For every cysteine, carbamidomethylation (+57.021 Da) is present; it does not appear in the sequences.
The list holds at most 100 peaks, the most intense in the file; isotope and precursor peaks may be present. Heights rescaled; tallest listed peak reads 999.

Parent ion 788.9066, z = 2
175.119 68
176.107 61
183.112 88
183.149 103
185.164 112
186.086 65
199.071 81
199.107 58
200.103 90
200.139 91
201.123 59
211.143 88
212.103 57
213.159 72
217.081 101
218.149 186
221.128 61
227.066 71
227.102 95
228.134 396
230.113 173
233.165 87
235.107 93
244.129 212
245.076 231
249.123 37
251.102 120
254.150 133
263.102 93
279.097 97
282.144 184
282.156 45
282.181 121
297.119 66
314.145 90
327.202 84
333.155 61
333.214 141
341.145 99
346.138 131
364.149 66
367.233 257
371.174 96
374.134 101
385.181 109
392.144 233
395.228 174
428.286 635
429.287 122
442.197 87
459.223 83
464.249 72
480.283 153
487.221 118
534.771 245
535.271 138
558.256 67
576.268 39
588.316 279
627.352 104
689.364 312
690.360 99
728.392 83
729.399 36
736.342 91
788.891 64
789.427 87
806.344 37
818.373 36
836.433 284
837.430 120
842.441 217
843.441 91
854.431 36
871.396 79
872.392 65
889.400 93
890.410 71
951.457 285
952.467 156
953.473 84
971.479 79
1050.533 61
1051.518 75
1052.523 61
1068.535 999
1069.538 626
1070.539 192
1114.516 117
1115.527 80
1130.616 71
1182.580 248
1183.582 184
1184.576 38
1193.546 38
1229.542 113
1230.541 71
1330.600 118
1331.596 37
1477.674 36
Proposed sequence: (-17.03)-QAVINPENTFFSVK - 99%
Mods: cyclisation to pyroglutamate on the N-terminus
Formula: C73H109N17O22
Monoisotopic mass: 1575.7933 Da
Error: +3.4 ppm
Explained intensity: 40%
Backbone bonds with an ion: 9 of 13
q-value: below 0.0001
Protein match: Chaperone protein dnaK (dnaK, A0T0H7)
Neutral mass: 1575.799 Da
Order not shown by the fragments: Q1-V3, S12-K14
Interpreted peaks: a3 at 254.150 | b3 at 282.144 | int VIN at 327.202 | y3 at 333.214 | int NPE at 341.145 | a4 at 367.233 | b4 at 395.228 | y4 at 480.283 | y9(2+) at 534.771 | y9(2+) M+1 at 535.271 | b6-18 at 588.316 | y5 at 627.352 | y12-17(2+) at 689.364 | y6 at 728.392 | y6 M+1 at 729.399 | y7 at 842.441 | y7 M+1 at 843.441 | y8 at 971.479 | y9-18 at 1050.533 | y9-17 at 1051.518 | y9-17 M+1 at 1052.523 | y9 at 1068.535 | y9 M+1 at 1069.538 | y9 M+2 at 1070.539 | y10 at 1182.580 | y10 M+1 at 1183.582 | y10 M+2 at 1184.576
Likely also present: EDFLAQNAFTDYDFTCPLAK (3+, m/z 789.36): y2 at 218.149 | b2 at 245.076 | b3 at 392.144 | y4 at 428.286 | b5 at 576.268 | b7 at 818.373 | y7 at 836.433 | b8 at 889.400 | y8 at 951.457 | y9 at 1114.516 | y11 at 1330.600 | y12 at 1477.674

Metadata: Organism(s): Phaeodactylum tricornutum. Sample conditions: material: cells. The peptides result from digestion with trypsin. MS/MS acquired on Q Exactive Plus.